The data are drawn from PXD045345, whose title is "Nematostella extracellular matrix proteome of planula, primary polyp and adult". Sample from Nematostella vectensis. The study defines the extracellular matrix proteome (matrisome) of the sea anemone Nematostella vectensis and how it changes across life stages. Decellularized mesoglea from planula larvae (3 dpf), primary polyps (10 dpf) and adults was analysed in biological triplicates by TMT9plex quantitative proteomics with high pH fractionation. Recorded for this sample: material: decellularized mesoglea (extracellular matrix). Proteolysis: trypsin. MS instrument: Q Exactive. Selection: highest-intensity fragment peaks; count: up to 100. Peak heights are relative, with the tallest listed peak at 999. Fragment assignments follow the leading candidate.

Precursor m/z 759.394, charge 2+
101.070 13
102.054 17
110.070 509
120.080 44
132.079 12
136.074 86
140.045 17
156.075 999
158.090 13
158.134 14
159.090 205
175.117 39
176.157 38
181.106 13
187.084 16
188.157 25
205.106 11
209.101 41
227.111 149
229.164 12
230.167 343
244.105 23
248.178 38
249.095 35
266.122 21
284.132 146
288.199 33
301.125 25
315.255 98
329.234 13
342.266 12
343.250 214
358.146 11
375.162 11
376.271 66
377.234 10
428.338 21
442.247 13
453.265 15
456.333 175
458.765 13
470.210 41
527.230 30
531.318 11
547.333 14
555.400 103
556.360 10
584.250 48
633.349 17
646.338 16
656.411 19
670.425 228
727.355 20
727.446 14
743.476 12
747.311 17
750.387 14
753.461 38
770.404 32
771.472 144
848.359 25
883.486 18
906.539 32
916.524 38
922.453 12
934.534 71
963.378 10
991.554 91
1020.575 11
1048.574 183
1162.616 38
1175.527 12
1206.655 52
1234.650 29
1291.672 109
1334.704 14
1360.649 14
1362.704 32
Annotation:
imm(H)	110.070
imm(Y)	136.074
y1+	156.075
imm(W)	159.090
y2-H2O+	209.101
y2+	227.111
cleaved tag	230.167
int. GW	244.105
y3-H2O+	266.122
y3+	284.132
int. GGW	301.125
a1+	315.255
b1+	343.250
int. GGWG	358.146
a2+	428.338
b2+	456.333
y4+	470.210
y5+	527.230
b3+	555.400
y6+	584.250
b4+	670.425
a5+	743.476
y7+	747.311
precursor-H2O++	750.387
b5-H2O+	753.461
b5+	771.472
y8+	848.359
a6+	906.539
b6-H2O+	916.524
b6+	934.534
y9+	963.378
b7+	991.554
a8+	1020.575
b8+	1048.574
y11+	1175.527
a9+	1206.655
b9+	1234.650
b10+	1291.672
b11+	1362.704
Potential peptides:
#1 [+229.1629]-IIVDTYGGWGAH [0.99]
Explained intensity: 85%
Bond coverage: 11 of 11
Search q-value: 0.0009
Measured neutral mass: 1516.773 Da
Termini: one end was not made by the enzyme